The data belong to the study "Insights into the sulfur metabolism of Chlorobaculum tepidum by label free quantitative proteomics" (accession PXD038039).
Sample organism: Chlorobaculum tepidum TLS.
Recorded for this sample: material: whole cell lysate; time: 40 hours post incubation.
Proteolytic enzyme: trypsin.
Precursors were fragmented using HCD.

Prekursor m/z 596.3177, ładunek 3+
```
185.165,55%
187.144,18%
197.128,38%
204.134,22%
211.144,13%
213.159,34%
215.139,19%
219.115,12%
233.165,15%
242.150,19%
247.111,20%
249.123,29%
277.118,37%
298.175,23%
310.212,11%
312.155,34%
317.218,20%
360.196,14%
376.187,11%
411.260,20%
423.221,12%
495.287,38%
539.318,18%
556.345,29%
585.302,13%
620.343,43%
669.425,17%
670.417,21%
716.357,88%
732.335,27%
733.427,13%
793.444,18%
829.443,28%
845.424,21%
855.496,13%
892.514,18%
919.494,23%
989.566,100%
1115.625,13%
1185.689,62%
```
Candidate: WADIVM[Oxidation]ILLPDQTQK
Certainty: probable
Mods: oxidation on M6
Molecular formula: C81H131N19O24S
Theoretical neutral mass: 1785.9335 Da
Mass error: -1.3 ppm
Share of listed intensity explained: 17%
Backbone bonds with an ion: 5 of 14
From protein: Ketol-acid reductoisomerase (NADP(+)) (ilvC, Q8KER7)
Measured neutral mass: 1785.931 Da
Residues whose order the peaks leave open: W1-V5, P10-K15
Assignments: 585.302 (b5), 716.357 (y6), 732.335 (b6), 829.443 (y7), 845.424 (b7)
Probable co-eluting peptide: LVEFLPVPVIEKFEK, 3+, precursor 596.35. Ions: 213.159 (b2), 423.221 (y3), 793.444 (y6), 892.514 (y7), 989.566 (y8), 1185.689 (y10)